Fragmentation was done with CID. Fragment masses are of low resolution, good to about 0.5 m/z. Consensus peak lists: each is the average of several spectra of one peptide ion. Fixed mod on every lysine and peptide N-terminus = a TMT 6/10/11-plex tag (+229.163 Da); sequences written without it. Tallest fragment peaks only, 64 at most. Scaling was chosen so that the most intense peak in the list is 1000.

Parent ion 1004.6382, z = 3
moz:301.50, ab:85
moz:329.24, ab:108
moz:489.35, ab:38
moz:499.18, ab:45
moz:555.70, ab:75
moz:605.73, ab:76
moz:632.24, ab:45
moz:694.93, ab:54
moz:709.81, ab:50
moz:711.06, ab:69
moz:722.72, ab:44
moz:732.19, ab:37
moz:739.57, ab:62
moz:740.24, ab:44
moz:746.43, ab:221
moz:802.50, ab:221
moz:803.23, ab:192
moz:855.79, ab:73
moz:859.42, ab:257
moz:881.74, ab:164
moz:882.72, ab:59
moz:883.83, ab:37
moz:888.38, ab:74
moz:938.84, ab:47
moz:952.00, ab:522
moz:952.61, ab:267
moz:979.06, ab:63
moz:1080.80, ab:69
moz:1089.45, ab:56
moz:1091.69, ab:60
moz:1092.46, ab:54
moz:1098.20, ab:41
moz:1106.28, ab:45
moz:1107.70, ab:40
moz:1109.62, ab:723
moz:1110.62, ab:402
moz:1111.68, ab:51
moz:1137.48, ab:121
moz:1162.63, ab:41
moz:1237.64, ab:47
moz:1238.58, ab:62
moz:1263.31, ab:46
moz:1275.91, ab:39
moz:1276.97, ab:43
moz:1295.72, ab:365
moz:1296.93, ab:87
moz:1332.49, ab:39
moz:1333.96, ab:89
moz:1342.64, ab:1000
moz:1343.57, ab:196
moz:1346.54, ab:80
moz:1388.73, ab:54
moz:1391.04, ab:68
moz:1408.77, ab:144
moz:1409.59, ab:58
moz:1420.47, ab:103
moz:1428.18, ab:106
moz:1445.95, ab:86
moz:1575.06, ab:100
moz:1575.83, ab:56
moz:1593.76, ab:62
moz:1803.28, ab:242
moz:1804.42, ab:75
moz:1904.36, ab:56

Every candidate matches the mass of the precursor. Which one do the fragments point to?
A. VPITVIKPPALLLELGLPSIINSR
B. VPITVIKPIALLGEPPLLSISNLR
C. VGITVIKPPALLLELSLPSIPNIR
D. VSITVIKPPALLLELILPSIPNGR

B fits best. Matched b and y ions per candidate: 11 for A, 21 for B, 7 for C and 7 for D.

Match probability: 99%
Assigned peaks:
y4+ 489.35
y5++ 301.50
y7+ 802.50
y10+ 1109.62
y11+ 1238.58
y12+ 1295.72
y13+ 1408.77
y18++ 1080.80
y19++ 1137.48
y23++ 1342.64
b1+ 329.24
b5+ 739.57
b10++ 746.43
b12++ 859.42
b14++ 952.00
y10-H2O+ 1091.69
y10+ isotope 1110.62
y13+ isotope 1409.59